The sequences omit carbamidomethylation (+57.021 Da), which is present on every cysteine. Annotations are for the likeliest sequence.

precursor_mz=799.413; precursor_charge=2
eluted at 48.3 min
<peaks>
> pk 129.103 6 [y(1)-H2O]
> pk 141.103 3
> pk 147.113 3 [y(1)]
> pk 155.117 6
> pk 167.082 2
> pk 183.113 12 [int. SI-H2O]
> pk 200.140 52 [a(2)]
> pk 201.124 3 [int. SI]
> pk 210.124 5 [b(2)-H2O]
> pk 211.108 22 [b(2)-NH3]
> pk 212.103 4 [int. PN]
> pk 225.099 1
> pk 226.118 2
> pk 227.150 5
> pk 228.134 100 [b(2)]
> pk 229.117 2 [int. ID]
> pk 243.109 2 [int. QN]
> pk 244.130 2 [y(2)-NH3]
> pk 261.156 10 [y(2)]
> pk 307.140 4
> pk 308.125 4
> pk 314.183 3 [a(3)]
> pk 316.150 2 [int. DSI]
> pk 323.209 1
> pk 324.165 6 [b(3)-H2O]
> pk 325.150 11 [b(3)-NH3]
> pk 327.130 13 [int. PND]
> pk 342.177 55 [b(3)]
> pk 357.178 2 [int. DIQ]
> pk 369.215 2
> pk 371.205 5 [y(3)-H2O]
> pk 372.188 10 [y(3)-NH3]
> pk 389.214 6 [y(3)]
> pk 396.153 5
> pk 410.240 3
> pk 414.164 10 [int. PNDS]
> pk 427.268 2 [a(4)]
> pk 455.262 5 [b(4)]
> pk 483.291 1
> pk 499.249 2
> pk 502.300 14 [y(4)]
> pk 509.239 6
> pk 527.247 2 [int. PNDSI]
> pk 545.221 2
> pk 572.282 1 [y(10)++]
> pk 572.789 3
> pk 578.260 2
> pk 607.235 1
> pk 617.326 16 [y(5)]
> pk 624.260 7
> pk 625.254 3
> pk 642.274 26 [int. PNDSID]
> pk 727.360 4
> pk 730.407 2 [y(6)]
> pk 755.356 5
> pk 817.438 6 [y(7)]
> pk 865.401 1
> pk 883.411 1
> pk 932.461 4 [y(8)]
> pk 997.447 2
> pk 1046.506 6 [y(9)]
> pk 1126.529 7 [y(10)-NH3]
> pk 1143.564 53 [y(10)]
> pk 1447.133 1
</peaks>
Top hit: NLNIPNDSIDIQNK
Confidence: firm
Modified residues: none
Explained intensity: 86%
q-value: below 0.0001

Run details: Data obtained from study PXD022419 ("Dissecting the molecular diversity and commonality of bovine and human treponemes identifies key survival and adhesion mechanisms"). Conditions of this sample: material: cell pellet. Digest: trypsin. Instrument used: Q Exactive.